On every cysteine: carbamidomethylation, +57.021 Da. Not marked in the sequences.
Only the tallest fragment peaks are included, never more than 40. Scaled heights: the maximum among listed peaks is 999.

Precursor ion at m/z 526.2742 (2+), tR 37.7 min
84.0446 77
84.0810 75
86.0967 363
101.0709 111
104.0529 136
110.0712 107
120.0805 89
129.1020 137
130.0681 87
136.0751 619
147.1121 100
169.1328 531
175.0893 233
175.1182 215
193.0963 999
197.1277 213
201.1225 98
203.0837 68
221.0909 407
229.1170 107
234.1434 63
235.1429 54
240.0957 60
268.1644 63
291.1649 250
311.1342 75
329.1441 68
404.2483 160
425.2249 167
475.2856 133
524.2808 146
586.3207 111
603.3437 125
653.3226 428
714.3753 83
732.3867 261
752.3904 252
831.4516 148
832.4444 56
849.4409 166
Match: GYVEQALGSK
Estimated confidence: confident
Modified residues: none; Chemical formula: C46H74N12O16; Calculated mass: 1050.5346 Da; Mass error: -0.7 ppm; Share of listed intensity explained: 60%; Cleavages seen: 8 of 9
Peaks accounted for: 84.0446: immonium E-H2O | 84.0810: immonium K-NH3 | 86.0967: immonium L/I | 101.0709: immonium Q | 129.1020: y1-H2O | 136.0751: immonium Y | 147.1121: y1 | 193.0963: a2 | 201.1225: internal VE-CO | 221.0909: b2 | 229.1170: internal VE | 234.1434: y2 | 291.1649: y3 | 311.1342: internal EQA-H2O | 329.1441: internal EQA | 404.2483: y4 | 475.2856: y5 | 586.3207: y6-NH3 | 603.3437: y6 | 714.3753: y7-H2O | 732.3867: y7 | 831.4516: y8
Further peaks fit a co-eluting peptide: MAPVESYVR/2 at m/z 526.26, with 175.1182: y1 | 203.0837: b2 | 524.2808: y4 | 653.3226: y5 | 752.3904: y6 | 849.4409: y7

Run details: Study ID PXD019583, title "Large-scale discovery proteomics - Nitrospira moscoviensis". Sample origin: Nitrospira moscoviensis. Conditions of this sample: run type: fraction series; strain: M-1; genome: NZ_CP011801.1; material: cells; medium: NOB mineral salts medium with nitrite; setting: membrane bioreactor, steady state; extract: soluble protein fraction, high pH reversed-phase fractionated; fraction: high pH fraction 3. The sample was digested using trypsin. Analysis was carried out on Q Exactive.